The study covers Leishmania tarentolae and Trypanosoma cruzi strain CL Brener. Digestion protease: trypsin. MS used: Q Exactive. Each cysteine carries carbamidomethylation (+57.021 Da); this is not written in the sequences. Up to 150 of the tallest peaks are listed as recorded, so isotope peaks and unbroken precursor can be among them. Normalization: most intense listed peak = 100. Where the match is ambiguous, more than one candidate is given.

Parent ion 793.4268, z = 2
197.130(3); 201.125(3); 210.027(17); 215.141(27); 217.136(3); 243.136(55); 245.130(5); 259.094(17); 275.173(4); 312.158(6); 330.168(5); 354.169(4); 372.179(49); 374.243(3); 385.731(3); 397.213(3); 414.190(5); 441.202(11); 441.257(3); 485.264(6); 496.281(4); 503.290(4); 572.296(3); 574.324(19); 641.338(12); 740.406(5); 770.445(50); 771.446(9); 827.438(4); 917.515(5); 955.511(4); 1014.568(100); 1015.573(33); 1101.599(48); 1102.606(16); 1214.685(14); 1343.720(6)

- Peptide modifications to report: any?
  No reportable modification.

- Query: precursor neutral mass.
  From (m/z − 1.00728) × 2 we get 1584.839 Da.

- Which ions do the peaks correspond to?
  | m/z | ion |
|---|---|
| 275.17 | y2 +QK |
| 374.24 | y3 +V |
| 503.29 | y4 +E |
| 574.32 | y5 +A |
| 770.45 | y7 +PV |
| 917.52 | y8 +F |
| 1014.57 | y9 +P |
| 1101.60 | y10 +S |
| 1214.69 | y11 +L |
| 1343.72 | y12 +E |
| 243.14 | b2 +IE |
| 372.18 | b3 +E |
| 485.26 | b4 +L |
| 572.30 | b5 +S |
| 354.17 | b3-H2O |
| 215.14 | a2 |
| 197.13 | internal PV |
| 201.13 | internal LS |
| 217.14 | internal PF-CO |
| 245.13 | internal PF |
| 259.09 | internal EE |
| 312.16 | internal ELS-H2O |
| 330.17 | internal ELS |
| 397.21 | internal PVAE |
| 496.28 | internal PVAEV |
| 641.34 | internal PFPVAE |
| 771.45 | y7 13C |
| 1015.57 | y9 13C |
| 1102.61 | y10 13C |

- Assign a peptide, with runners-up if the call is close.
  IEELSPFPVAEVQK
Confidence in the match: 99%